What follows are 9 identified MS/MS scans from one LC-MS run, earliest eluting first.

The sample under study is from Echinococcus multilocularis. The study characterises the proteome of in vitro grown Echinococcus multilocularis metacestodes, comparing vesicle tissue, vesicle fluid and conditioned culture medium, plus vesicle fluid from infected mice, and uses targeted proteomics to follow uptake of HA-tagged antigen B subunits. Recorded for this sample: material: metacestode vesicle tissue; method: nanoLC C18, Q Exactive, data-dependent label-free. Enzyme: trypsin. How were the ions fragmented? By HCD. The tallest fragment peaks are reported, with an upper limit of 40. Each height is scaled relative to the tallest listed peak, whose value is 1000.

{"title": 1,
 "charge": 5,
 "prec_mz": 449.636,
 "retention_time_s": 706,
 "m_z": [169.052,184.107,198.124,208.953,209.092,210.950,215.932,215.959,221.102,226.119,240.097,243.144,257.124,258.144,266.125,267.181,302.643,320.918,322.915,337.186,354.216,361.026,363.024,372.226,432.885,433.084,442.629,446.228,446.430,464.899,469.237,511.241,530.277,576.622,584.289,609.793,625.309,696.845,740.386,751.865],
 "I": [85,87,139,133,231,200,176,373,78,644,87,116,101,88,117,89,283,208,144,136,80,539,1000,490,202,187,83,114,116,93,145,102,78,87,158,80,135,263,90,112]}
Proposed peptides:
- NKKPQQQPQHHQHQQPQK | 90%
Calculated mass: 2243.1420 Da
Observed mass: 2243.144 Da
What each peak is: 226.119 b2-NH3+, 243.144 b2+, 258.144 y2-NH3+, 354.216 b3-NH3+, 372.226 y3+, 446.228 p-NH3^5, 446.430 p-NH3^5 iso1, 464.899 y11+++, 584.289 y9++, 625.309 y15+++, 696.845 y11++, 740.386 b12++

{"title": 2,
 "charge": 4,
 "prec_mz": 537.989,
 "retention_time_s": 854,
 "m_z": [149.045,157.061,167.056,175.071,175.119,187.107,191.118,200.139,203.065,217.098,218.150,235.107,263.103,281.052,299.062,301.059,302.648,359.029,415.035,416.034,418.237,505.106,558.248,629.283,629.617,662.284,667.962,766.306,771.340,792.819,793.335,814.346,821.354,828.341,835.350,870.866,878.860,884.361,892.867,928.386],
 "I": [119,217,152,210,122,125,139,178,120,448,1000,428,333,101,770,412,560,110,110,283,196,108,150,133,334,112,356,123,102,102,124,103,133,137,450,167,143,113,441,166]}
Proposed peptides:
- FDSERQEAAHRDC[+57.0215]EAEAK | 90%
Calculated mass: 2147.9290 Da
Observed mass: 2147.927 Da
What each peak is: 200.139 y2-H2O+, 218.150 y2+, 235.107 a2+, 263.103 b2+, 418.237 y4+, 558.248 y9++, 629.283 y11++, 629.617 y16+++, 667.962 y17+++, 793.335 b13-NH3++, 892.867 b15-H2O++

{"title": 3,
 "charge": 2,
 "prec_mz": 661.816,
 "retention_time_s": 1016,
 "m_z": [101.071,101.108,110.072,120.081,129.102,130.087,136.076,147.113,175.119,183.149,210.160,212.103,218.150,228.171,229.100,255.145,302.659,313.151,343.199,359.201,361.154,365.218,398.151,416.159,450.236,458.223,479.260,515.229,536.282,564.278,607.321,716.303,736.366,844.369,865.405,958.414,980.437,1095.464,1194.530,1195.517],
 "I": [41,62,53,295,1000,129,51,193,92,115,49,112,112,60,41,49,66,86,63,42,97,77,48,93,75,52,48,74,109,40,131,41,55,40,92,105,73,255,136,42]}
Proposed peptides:
- KVDDEEAGNFAK | 99%
Calculated mass: 1321.6150 Da
Observed mass: 1321.617 Da
What each peak is: 101.108 a1+, 120.081 F immonium, 129.102 y1-H2O+, 130.087 y1-NH3+, 147.113 y1+, 210.160 b2-H2O+, 218.150 y2+, 228.171 b2+, 343.199 b3+, 365.218 y3+, 458.223 b4+, 479.260 y4+, 536.282 y5+, 607.321 y6+, 716.303 b6+, 736.366 y7+, 844.369 b8+, 865.405 y8+, 958.414 b9+, 980.437 y9+, 1095.464 y10+, 1194.530 y11+

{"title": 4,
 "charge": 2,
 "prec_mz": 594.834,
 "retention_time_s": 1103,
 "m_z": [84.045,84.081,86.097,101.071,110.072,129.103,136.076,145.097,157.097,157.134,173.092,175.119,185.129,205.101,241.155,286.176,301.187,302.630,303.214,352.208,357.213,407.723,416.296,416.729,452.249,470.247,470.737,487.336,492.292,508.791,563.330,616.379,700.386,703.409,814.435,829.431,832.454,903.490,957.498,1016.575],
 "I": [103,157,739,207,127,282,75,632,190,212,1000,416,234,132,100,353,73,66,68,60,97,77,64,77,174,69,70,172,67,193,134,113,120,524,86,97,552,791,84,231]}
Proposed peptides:
- TALAESEALKR | 99%
Calculated mass: 1187.6510 Da
Observed mass: 1187.653 Da
What each peak is: 84.045 E-H2O immonium, 84.081 K-NH3 immonium, 86.097 L/I immonium, 145.097 a2+, 157.134 int. AL-CO, 173.092 b2+, 175.119 y1+, 185.129 int. AL, 286.176 b3+, 303.214 y2+, 352.208 y6++, 357.213 b4+, 407.723 y7-H2O++, 416.296 y3+, 416.729 y7++, 452.249 y8++, 487.336 y4+, 508.791 y9++, 616.379 y5+, 703.409 y6+, 814.435 y7-H2O+, 832.454 y7+, 903.490 y8+, 1016.575 y9+
Probable second peptide in the scan: TMQEHAAVFR, charge 2, m/z 595.29; its peaks: 492.292 y4+, 563.330 y5+, 700.386 y6+, 829.431 y7+

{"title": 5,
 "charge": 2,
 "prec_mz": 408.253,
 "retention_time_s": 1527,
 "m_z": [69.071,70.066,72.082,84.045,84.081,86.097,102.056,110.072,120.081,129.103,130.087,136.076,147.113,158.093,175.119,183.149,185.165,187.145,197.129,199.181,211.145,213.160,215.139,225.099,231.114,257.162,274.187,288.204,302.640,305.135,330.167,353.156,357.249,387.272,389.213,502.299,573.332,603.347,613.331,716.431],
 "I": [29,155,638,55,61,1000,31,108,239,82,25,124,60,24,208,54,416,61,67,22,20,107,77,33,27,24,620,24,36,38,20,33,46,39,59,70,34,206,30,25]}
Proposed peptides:
- VLTIDVR | 99%
Calculated mass: 814.4913 Da
Observed mass: 814.491 Da
What each peak is: 72.082 V immonium, 86.097 L/I immonium, 158.093 y1-NH3+, 175.119 y1+, 185.165 a2+, 187.145 int. LT-CO, 197.129 int. LT-H2O, 213.160 b2+, 215.139 int. LT, 257.162 y2-NH3+, 274.187 y2+, 330.167 int. TID, 389.213 y3+, 502.299 y4+, 603.347 y5+, 716.431 y6+

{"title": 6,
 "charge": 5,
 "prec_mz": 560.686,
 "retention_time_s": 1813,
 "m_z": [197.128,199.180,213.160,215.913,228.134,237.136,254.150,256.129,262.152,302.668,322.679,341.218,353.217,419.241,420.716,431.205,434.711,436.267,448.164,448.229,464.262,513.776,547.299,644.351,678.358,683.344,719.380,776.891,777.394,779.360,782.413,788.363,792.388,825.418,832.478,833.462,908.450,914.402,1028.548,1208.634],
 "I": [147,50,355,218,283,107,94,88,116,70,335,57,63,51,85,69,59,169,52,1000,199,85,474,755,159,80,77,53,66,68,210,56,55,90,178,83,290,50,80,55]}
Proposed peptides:
- LNVHPSAIHGYVVGEHGDSSVPVWSR | 90%
Calculated mass: 2798.3889 Da
Observed mass: 2798.394 Da
What each peak is: 197.128 int. VP, 228.134 b2+, 237.136 int. VH, 256.129 int. PSA, 262.152 y2+, 322.679 y5++, 431.205 y3-NH3+, 436.267 a4+, 448.229 y3+, 464.262 b4+, 513.776 b10++, 547.299 y4+, 644.351 y5+, 719.380 b7+

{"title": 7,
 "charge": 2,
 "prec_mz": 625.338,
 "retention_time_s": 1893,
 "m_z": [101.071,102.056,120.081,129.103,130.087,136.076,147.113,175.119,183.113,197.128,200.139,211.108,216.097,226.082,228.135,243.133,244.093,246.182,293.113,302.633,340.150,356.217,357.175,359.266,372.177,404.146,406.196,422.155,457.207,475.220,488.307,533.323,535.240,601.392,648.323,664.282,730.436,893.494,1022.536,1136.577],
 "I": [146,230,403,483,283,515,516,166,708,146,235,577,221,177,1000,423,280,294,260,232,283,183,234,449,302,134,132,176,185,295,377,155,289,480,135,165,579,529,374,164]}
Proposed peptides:
- LNEYEIELVK | 99%
Calculated mass: 1248.6602 Da
Observed mass: 1248.661 Da
What each peak is: 102.056 E immonium, 129.103 y1-H2O+, 130.087 y1-NH3+, 136.076 Y immonium, 147.113 y1+, 200.139 a2+, 211.108 b2-NH3+, 216.097 int. NE-CO, 226.082 int. NE-H2O, 228.135 b2+, 243.133 int. EI, 244.093 int. NE, 246.182 y2+, 293.113 int. EY, 340.150 b3-NH3+, 356.217 int. IEL, 357.175 b3+, 359.266 y3+, 372.177 int. EIE, 404.146 int. EYE-H2O, 406.196 int. YEI, 422.155 int. EYE, 488.307 y4+, 535.240 int. EYEI, 601.392 y5+, 730.436 y6+, 893.494 y7+, 1022.536 y8+, 1136.577 y9+

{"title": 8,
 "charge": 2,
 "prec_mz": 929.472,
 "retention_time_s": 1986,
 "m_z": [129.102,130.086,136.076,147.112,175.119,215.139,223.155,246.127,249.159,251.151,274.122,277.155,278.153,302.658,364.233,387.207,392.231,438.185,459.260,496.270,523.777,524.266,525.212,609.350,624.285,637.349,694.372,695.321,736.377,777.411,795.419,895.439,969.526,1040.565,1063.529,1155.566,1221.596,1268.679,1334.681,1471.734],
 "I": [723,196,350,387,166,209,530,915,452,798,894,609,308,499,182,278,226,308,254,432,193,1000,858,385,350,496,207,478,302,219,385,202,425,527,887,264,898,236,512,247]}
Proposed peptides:
- C[+57.0215]IIHLGTPATVAVSC[+57.0215]MK | 99%
Calculated mass: 1856.9311 Da
Observed mass: 1856.929 Da
What each peak is: 129.102 y1-H2O+, 130.086 y1-NH3+, 147.112 y1+, 223.155 int. IH-CO, 246.127 a2+, 251.151 int. IH, 274.122 b2+, 278.153 y2+, 364.233 int. IIH, 387.207 b3+, 438.185 y3+, 496.270 a4+, 523.777 b10-H2O++, 524.266 b4+, 525.212 y4+, 624.285 y5+, 637.349 b5+, 694.372 b6+, 695.321 y6+, 736.377 y14++, 777.411 b7-H2O+, 795.419 b7+, 895.439 y8+, 1063.529 y10+, 1221.596 y12+, 1334.681 y13+, 1471.734 y14+

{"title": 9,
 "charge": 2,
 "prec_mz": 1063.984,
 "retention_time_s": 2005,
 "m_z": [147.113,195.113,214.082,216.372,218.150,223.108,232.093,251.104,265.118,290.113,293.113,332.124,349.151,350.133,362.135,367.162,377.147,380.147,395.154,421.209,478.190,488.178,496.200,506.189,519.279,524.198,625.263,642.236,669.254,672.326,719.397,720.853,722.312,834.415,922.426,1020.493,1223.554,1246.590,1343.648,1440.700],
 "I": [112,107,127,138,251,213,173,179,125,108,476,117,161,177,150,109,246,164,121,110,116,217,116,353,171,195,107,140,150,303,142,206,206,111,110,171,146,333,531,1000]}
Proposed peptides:
- SGSYEYPPPEWDTVTAEAK | 99%
Calculated mass: 2125.9480 Da
Observed mass: 2125.953 Da
What each peak is: 147.113 y1+, 195.113 int. PP, 214.082 b3-H2O+, 218.150 y2+, 223.108 int. SY-CO, 232.093 b3+, 251.104 int. SY, 265.118 int. YE-CO, 293.113 int. YE, 362.135 int. SYE-H2O, 367.162 a4+, 377.147 b4-H2O+, 380.147 int. SYE, 395.154 b4+, 421.209 int. PPPE, 496.200 a5+, 506.189 b5-H2O+, 519.279 y5+, 524.198 b5+, 625.263 int. PPEWD, 669.254 b6-H2O+, 672.326 y12++, 719.397 y7+, 720.853 y13++, 722.312 int. PPPEWD, 834.415 y8+, 1020.493 y9+, 1246.590 y11+, 1343.648 y12+, 1440.700 y13+